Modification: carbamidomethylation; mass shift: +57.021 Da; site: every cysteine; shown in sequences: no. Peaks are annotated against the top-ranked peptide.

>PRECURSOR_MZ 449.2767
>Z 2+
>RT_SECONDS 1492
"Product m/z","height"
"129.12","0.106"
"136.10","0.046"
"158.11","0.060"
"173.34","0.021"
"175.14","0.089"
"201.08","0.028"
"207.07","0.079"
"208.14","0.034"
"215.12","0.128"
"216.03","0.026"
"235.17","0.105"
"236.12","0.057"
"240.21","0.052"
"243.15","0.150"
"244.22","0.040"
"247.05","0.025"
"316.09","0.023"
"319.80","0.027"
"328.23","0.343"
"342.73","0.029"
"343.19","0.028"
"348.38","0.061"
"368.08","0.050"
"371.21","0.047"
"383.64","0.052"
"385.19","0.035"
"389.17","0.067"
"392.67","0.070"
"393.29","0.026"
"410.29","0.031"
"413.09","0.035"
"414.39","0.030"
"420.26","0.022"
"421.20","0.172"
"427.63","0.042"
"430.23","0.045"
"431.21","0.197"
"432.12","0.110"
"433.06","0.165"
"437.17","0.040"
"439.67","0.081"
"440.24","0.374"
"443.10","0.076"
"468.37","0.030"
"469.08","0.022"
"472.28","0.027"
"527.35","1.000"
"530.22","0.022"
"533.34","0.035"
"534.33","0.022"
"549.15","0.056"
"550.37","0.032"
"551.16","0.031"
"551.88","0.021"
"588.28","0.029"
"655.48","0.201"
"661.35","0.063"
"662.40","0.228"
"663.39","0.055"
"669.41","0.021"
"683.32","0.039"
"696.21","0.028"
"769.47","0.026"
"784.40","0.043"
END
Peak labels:
y1-NH3 158.11
y1 175.14
a2 215.12
b2 243.15
y6++ 328.23
a3 343.19
b3 371.21
y4 430.23
precursor-H2O++ 440.24
b4 468.37
y5 527.35
y6 655.48
y7 784.40
Hits:
  IEKPAALR, 0.95
Theoretical neutral mass: 896.5444 Da; Precursor mass error: -6.1 ppm; Bond coverage: 5 of 7; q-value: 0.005; From protein: Pyruvate kinase (AB1Y20_019140, A0AB34JQV2); Position in protein: 296-303; Order not fixed by the main ion series: A5-L7

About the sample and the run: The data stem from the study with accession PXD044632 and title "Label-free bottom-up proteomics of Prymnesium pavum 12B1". Biological source: Prymnesium parvum. Protease used: trypsin. Instrument: Orbitrap Fusion (fragmentation by CID). The fragment scans are low resolution (about ±0.5 m/z).